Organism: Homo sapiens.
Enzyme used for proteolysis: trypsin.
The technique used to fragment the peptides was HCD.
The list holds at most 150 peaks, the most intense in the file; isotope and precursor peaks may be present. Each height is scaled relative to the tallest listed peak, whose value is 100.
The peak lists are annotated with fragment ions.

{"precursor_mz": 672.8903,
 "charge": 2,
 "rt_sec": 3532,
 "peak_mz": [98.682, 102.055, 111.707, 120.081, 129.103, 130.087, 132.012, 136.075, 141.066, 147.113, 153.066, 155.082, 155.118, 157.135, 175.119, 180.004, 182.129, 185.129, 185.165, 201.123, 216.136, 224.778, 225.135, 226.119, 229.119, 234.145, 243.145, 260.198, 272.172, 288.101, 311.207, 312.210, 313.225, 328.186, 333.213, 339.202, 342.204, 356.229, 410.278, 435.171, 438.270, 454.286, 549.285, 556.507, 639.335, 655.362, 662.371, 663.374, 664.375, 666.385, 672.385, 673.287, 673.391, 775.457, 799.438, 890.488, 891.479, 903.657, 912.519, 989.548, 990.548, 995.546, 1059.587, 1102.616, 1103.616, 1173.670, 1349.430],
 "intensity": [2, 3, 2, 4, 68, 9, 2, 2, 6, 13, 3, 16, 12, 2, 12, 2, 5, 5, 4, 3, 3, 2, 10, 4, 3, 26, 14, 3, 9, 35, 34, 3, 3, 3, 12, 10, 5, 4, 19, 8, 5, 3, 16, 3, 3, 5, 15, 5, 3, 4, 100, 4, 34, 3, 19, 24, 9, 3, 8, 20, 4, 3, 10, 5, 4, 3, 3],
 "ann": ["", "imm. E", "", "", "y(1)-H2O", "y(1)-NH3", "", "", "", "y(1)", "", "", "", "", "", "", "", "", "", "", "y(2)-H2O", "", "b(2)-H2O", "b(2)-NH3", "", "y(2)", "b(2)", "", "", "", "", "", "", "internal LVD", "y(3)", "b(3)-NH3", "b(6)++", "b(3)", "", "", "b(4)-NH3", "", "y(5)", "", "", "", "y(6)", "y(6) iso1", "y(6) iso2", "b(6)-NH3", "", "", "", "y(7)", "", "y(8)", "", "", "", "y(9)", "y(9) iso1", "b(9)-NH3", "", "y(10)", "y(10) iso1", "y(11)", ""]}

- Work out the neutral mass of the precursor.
  By the relation M = (m/z − 1.00728) × 2, M is 1343.766 Da.

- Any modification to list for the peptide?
  Yes, it carries carbamylation on the N-terminus.

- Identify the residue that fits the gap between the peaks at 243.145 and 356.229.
  The spacing of 113.084 matches leucine or isoleucine (L/I), whose residue mass is 113.084.

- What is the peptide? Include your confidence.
  [Carbamyl]-KALVDILSEVSK (99%)